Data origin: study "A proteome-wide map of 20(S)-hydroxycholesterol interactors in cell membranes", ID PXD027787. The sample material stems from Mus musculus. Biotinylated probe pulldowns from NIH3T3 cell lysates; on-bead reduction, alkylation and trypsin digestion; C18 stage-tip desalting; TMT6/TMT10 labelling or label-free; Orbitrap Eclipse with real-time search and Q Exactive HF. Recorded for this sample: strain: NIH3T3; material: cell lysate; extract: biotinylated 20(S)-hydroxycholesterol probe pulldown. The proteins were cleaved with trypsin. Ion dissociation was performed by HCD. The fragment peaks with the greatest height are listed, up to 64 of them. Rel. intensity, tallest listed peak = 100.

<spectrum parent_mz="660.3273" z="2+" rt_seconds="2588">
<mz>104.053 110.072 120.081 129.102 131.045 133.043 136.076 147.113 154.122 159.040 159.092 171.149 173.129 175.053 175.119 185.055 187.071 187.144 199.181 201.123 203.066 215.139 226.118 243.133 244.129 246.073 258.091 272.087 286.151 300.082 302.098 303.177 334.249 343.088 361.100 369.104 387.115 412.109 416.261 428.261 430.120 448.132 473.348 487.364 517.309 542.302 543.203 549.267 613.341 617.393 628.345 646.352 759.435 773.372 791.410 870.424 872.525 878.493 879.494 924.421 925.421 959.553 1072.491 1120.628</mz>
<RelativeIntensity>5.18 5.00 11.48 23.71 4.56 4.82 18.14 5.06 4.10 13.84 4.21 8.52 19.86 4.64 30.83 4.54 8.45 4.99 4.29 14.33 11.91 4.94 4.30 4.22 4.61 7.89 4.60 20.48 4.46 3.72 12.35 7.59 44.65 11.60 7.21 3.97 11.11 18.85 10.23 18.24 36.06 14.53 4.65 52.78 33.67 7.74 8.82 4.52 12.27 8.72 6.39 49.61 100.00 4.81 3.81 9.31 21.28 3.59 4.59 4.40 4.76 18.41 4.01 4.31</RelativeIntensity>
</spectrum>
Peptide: (+43.01)-DSDSILETLQR
How sure: probable
Theoretical neutral mass: 1318.6365 Da
Precursor error: +2.7 ppm
Share of listed intensity explained: 54%
Backbone bonds with an ion: 10 of 10
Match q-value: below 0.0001
Protein: NADH dehydrogenase [ubiquinone] flavoprotein 2, mitochondrial (Ndufv2, Q9D6J6)
Location: 143-153
Residues the ladder does not order: none
What each peak is: [(175.119, "y1"), (303.177, "y2"), (416.261, "y3"), (517.309, "y4"), (646.352, "y5"), (759.435, "y6"), (872.525, "y7"), (959.553, "y8"), (159.040, "b1"), (246.073, "b2"), (361.100, "b3"), (448.132, "b4"), (286.151, "y2-NH3"), (628.345, "y5-H2O"), (343.088, "b3-H2O"), (430.120, "b4-H2O"), (543.203, "b5-H2O"), (131.045, "a1"), (173.129, "int(SI-CO)"), (185.055, "int(SD-H2O)"), (187.144, "int(TL-CO)"), (201.123, "int(SI)"), (203.066, "int(SD)"), (215.139, "int(TL)"), (243.133, "int(LE)")]